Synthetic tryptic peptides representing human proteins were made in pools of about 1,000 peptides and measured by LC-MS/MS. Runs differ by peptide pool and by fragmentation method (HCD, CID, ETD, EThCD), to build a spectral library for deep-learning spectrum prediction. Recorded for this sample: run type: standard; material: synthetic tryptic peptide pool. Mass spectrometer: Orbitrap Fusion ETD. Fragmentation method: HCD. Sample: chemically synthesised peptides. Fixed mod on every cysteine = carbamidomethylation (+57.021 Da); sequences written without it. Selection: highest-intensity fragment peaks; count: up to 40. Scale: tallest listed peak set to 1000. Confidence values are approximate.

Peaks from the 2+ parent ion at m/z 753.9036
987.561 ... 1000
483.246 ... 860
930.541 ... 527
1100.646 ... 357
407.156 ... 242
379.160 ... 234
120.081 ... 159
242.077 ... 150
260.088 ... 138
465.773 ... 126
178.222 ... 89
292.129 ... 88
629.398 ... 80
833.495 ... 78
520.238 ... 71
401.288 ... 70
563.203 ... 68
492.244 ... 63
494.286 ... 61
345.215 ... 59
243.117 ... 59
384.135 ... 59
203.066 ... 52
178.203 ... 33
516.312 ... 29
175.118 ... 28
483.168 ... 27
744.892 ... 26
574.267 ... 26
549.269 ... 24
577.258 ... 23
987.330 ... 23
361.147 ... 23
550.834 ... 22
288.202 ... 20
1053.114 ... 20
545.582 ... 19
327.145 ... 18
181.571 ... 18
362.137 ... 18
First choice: DSGFLGPGFIDLLR, near certain
Modified residues: none | Calculated mass: 1505.7878 Da | Precursor mass error: +3.2 ppm | Explained intensity: 72% | Cleavages seen: 11 of 13 | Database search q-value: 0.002
Peak identities: 120.081: Imm-F, 175.118: y1+, 203.066: b2+, 242.077: b3-H2O+, 260.088: b3+, 288.202: y2+, 292.129: internal SGF, 379.160: a4+, 401.288: y3+, 407.156: b4+, 465.773: y8++, 492.244: a5+, 494.286: y9++, 516.312: y4+, 520.238: b5+, 549.269: a6+, 577.258: b6+, 629.398: y5+, 744.892: parent-H2O++, 833.495: y7+, 930.541: y8+, 987.561: y9+, 1100.646: y10+